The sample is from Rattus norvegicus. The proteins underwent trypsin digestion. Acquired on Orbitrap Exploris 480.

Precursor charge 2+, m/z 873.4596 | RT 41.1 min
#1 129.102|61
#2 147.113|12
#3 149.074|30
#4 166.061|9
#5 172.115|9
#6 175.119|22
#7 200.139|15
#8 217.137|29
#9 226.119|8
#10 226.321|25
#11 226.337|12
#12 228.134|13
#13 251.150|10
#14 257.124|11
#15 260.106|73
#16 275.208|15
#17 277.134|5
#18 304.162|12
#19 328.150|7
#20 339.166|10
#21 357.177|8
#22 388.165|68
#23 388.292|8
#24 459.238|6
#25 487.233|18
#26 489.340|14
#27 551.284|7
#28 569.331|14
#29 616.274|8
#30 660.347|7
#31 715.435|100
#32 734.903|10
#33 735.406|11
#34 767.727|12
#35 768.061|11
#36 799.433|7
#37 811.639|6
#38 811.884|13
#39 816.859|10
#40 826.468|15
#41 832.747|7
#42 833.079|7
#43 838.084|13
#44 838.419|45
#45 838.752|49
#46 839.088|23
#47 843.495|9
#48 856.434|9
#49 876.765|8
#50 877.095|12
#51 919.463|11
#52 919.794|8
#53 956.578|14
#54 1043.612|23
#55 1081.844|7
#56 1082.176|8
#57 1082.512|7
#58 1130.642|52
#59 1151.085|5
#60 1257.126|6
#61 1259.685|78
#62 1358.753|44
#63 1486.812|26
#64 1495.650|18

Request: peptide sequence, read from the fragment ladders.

The precursor's neutral mass is 1744.905 Da, given m/z 873.4596 and charge 2+.

The y series goes from the C-terminus, and its starting value is water plus a proton (19.018):
y1 147.113: +128.095 = K
y2 275.208: +128.095 = K
y3 388.292: +113.084 = L/I
y4 489.340: +101.048 = T
y6 715.435: +226.095 = possibly E + P (order not shown)
y7 843.495: +128.060 = Q
y8 956.578: +113.083 = L/I
y9 1043.612: +87.034 = S
y10 1130.642: +87.030 = S
y11 1259.685: +129.043 = E
y12 1358.753: +99.068 = V
y13 1486.812: +128.059 = Q
Final y -> MH+: 259.10 = possibly C(+57.02) + V, or M + Q (order not shown)

For the b series, read from the N-terminus and start from a proton (1.007):
b2 260.106: +259.099 = possibly C(+57.02) + V, or M + Q (order not shown)
b3 388.165: +128.059 = Q
b4 487.233: +99.068 = V
b5 616.274: +129.041 = E

What the steps support is [259.099]QVESSLQ[226.095]TLKK; they leave the rest open. Each L may be isoleucine.

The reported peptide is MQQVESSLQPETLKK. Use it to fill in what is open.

MQ weighs 259.099, for the gap of 259.099.
PE weighs 226.095, for the gap of 226.095.
Calculated mass 1744.903 Da; observed 1744.905 Da.

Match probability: 99%
Fragment ions: y1-H2O = 129.102, y1 = 147.113, internal QV-CO = 200.139, internal QP = 226.119, internal QV = 228.134, internal QQ = 257.124, b2 = 260.106, y2 = 275.208, internal PET = 328.150, internal QVE-H2O = 339.166, internal QVE = 357.177, b3 = 388.165, y3 = 388.292, a4 = 459.238, b4 = 487.233, y4 = 489.340, internal PETLK = 569.331, b5 = 616.274, y6 = 715.435, y13-H2O++ = 734.903, y13-H2O++ M+1 = 735.406, y14-NH3++ = 799.433, y7-NH3 = 826.468, y7 = 843.495, y8 = 956.578, y9 = 1043.612, y10 = 1130.642, y11 = 1259.685, y12 = 1358.753, y13 = 1486.812